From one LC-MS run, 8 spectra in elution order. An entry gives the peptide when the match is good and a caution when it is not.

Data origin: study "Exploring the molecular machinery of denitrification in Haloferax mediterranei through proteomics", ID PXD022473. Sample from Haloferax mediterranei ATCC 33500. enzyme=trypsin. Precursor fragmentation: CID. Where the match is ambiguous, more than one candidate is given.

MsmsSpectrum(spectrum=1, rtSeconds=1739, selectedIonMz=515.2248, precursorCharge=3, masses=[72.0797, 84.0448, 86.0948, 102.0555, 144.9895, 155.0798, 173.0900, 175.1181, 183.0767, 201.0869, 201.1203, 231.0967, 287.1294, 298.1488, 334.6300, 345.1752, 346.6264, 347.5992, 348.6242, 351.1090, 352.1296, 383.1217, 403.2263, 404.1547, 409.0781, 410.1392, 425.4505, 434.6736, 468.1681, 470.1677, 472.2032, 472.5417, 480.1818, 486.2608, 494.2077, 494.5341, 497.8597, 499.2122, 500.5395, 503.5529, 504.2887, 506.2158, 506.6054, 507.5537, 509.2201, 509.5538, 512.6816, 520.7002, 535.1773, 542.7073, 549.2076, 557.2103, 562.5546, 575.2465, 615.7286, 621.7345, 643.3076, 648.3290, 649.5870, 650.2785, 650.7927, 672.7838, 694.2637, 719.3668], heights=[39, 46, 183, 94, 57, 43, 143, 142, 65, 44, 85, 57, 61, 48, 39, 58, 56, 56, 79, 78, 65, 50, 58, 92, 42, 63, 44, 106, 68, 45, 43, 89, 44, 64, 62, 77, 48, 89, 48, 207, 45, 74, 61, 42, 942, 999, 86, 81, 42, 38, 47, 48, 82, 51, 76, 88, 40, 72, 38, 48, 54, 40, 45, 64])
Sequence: EALQDTEAGSTVER + a calcium ion in place of two protons (+37.947 Da) (site open)
Certainty: uncertain
Peak identities: imm V = 72.08, imm E-H2O = 84.04, imm L/I = 86.09, a1 = 102.06, a2 = 173.09, y1 = 175.12, b2-H2O = 183.08, b2 = 201.09, y2-NH3 = 287.13, int(GSTV) = 345.18, y3 = 403.23, y8-H2O++ = 434.67, y4-H2O = 486.26, y9++ = 494.21, precursor-H2O+++ = 509.22, precursor-NH3+++ = 509.55, y10-H2O++ = 542.71, y6 = 648.33, y7 = 719.37

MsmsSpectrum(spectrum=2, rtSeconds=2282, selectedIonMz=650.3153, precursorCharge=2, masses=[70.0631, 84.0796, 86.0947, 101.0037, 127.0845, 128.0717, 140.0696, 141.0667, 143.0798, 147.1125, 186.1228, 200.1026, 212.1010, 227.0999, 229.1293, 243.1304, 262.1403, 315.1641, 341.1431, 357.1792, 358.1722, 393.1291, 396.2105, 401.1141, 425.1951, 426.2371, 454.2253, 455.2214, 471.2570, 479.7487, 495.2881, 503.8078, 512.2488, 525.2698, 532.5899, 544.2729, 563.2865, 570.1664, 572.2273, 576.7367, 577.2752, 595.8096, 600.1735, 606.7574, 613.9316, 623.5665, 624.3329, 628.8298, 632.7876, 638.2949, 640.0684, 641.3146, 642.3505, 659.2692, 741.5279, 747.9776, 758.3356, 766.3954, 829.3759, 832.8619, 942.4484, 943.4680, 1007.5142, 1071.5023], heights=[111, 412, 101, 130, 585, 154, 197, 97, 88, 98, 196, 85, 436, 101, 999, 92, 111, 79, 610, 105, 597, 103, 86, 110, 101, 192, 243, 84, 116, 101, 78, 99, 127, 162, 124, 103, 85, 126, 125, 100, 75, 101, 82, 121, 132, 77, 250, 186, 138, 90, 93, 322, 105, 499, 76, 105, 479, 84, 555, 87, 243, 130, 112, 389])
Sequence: GK[+43.0058]EIAVSM[+15.9949]YDK
Certainty: probable
Mods: carbamylation on K2 and oxidation on M8
Chemical formula: C55H90N14O20S
Calculated monoisotopic mass: 1298.6177 Da
Peak identities: imm K-NH3 = 84.08, imm L/I = 86.09, y1 = 147.11, b2-NH3 = 212.10, b2 = 229.13, y2 = 262.14, b3-NH3 = 341.14, b3 = 358.17, y3 = 425.20, b4-NH3 = 454.23, b4 = 471.26, b5-NH3 = 525.27, b6-NH3 = 624.33, precursor-H2O++ = 641.31, y5 = 659.27, y6 = 758.34, y7 = 829.38, y8 = 942.45, y9 = 1071.50

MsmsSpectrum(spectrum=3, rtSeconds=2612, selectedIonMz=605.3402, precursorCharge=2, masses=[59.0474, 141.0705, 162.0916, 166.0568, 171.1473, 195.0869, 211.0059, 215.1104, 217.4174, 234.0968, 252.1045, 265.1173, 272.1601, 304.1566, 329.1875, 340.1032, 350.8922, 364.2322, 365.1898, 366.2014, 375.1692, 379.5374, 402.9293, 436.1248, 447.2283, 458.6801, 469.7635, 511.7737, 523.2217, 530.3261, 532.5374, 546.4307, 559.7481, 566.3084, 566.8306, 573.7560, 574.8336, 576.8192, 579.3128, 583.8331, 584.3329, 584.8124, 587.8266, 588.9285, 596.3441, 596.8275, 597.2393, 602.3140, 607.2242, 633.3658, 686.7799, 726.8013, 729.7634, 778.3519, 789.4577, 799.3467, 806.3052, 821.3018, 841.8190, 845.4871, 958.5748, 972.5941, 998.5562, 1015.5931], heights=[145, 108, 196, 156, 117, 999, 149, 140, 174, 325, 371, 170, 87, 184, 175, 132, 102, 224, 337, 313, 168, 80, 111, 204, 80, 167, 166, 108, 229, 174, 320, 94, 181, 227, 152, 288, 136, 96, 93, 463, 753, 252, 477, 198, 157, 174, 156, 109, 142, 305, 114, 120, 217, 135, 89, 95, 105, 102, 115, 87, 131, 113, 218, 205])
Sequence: GHGIGSK[+43.0058]LLER
Certainty: probable
Mods: carbamylation on K7
Chemical formula: C51H88N18O16
Calculated monoisotopic mass: 1208.6626 Da
Peak identities: b2 = 195.09, b3-H2O = 234.10, b3 = 252.10, y2 = 304.16, b4 = 365.19, y4 = 530.33, y10++ = 576.82, precursor-H2O++ = 596.34, precursor-NH3++ = 596.83, y7 = 845.49, y8 = 958.57, y9-NH3 = 998.56, y9 = 1015.59

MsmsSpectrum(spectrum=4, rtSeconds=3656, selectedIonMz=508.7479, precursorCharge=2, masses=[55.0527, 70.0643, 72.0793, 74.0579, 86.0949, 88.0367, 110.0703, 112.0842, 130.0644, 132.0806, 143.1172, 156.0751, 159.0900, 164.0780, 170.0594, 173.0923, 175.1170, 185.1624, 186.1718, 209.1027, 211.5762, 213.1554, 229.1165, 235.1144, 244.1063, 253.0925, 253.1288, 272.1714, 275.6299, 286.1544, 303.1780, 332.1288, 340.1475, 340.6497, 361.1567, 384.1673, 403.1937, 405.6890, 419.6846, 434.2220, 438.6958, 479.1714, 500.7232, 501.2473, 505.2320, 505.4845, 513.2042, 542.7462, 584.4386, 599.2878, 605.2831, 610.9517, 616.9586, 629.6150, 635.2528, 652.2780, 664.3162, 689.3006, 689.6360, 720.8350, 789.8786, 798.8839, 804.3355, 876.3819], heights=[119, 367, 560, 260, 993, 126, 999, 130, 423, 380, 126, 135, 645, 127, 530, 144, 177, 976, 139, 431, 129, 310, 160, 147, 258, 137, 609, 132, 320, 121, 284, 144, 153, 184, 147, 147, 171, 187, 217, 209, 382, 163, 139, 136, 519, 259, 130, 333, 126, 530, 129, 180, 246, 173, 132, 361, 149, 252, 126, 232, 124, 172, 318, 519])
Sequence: VIDFSAMPH
Certainty: favoured
Peak identities: imm P = 70.06, imm V = 72.08, imm L/I = 86.09, imm H = 110.07, y1 = 156.08, a2 = 185.16, b2 = 213.16, y2 = 253.13, y3 = 384.17, y6 = 689.30, y7 = 804.34

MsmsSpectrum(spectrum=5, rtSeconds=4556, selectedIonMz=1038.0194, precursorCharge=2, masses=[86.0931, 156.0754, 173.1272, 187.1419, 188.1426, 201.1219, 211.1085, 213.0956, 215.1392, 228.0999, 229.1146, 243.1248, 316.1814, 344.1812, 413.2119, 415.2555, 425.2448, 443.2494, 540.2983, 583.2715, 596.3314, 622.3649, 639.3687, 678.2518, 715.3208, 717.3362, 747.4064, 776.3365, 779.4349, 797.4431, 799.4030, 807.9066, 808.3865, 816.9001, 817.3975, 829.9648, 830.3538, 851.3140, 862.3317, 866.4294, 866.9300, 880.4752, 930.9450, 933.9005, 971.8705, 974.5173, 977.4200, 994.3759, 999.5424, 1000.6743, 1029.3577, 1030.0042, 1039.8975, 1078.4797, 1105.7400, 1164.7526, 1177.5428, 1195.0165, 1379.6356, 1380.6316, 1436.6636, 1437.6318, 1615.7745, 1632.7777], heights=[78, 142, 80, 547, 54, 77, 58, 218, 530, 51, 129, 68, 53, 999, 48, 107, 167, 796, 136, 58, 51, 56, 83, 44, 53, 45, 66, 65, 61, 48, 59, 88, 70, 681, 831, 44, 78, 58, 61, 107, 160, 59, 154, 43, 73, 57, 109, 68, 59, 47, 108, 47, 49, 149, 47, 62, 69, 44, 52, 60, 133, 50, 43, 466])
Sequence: TIEVPVGTTVTFDNTSSIGH
Certainty: secure
Mods: none
Chemical formula: C90H143N23O33
Calculated monoisotopic mass: 2074.0219 Da
Peak identities: y1 = 156.08, int(TV-CO) = 173.13, a2 = 187.14, int(TV) = 201.12, y2 = 213.10, b2 = 215.14, a3 = 316.18, b3 = 344.18, y4 = 413.21, a4 = 415.26, b4-H2O = 425.24, b4 = 443.25, b5 = 540.30, b6 = 639.37, b8-H2O = 779.43, b8 = 797.44, y16-NH3++ = 808.39, y16++ = 816.90, y16++ isotope = 817.40, y8 = 830.35, y17++ = 866.43, y17++ isotope = 866.93, b9-H2O = 880.48, y18++ = 930.95, y9 = 977.42, y10 = 1078.48, y11 = 1177.54, y13 = 1379.64, y13 isotope = 1380.63, y14 = 1436.66, y16-NH3 = 1615.77, y16 = 1632.78

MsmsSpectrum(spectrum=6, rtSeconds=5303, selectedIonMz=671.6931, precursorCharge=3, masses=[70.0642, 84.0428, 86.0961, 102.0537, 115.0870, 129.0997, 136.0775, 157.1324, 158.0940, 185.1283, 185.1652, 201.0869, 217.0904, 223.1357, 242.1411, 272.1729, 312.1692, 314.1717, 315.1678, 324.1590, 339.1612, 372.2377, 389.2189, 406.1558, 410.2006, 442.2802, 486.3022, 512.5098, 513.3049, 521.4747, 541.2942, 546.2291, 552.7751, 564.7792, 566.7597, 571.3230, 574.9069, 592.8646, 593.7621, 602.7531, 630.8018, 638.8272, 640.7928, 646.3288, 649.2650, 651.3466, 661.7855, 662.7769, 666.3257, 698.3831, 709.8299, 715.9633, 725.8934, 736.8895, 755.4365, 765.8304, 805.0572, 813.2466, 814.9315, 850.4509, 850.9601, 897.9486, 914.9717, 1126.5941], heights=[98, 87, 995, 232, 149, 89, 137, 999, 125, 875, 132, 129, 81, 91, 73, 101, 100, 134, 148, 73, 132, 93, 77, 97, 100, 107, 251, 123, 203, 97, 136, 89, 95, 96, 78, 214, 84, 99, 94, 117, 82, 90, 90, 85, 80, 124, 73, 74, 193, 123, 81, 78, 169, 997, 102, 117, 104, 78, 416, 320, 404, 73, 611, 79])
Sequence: ALEAGVPVEEIQAIEAVPR, carrying a sodium ion in place of a proton (+21.982 Da) at an undetermined site
Certainty: probable
Peak identities: imm P = 70.06, imm E-H2O = 84.04, imm L/I = 86.10, imm E = 102.05, a2 = 157.13, y1-NH3 = 158.09, b2 = 185.13, int(EA) = 201.09, y2 = 272.17, b3 = 314.17, y4 = 442.28, a6 = 513.30, b6 = 541.29, y5 = 571.32, y11++ = 638.83, y13++ = 736.89, y7 = 755.44, y15++ = 814.93, y16++ = 850.45, y16++ isotope = 850.96, y17++ = 914.97

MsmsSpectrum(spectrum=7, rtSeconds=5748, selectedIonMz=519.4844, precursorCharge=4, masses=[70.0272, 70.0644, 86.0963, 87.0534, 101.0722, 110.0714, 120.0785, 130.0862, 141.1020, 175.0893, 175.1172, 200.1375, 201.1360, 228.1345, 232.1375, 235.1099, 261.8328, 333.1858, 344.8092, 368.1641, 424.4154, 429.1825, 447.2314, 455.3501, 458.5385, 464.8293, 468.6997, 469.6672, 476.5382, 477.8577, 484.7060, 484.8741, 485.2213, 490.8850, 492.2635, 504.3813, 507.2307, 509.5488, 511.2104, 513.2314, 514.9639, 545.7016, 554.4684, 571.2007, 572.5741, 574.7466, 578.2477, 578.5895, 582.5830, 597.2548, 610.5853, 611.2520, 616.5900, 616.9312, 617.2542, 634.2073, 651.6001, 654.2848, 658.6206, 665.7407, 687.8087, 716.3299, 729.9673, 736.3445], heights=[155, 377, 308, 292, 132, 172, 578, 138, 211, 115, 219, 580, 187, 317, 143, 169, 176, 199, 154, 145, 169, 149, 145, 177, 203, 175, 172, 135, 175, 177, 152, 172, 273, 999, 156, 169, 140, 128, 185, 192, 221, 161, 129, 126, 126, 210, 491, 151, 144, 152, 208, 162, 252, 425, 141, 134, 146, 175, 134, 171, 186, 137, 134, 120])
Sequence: unknown

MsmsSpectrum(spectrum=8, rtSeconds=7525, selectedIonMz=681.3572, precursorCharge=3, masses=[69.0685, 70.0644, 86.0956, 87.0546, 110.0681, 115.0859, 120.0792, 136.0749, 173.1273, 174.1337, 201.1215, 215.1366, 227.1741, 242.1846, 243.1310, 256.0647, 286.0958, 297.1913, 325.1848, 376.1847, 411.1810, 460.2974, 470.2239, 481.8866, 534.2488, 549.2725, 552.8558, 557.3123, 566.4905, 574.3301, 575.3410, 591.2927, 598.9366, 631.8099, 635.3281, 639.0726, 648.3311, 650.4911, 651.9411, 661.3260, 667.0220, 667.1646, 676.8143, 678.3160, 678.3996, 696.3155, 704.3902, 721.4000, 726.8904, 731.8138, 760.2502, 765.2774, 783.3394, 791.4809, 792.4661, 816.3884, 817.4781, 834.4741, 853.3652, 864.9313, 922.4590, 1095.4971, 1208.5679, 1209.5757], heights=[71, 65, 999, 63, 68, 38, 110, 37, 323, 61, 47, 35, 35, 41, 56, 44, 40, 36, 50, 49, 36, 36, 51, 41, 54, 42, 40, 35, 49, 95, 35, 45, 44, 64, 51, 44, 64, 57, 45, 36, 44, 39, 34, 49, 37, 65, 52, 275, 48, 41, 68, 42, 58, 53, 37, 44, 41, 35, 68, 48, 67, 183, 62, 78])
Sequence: SIDDVHDALEIIFDK[+43.0058]LR
Certainty: uncertain
Peak identities: imm L/I = 86.10, imm H = 110.07, imm F = 120.08, a2 = 173.13, b2 = 201.12, int(LE-CO) = 215.14, int(II) = 227.17, int(LE) = 243.13, int(IFD) = 376.18, y4-NH3 = 557.31, y4 = 574.33, b12++ = 661.33, y5 = 721.40, y6 = 834.47, b8 = 853.37, b10 = 1095.50, b11 = 1208.57, b11 isotope = 1209.58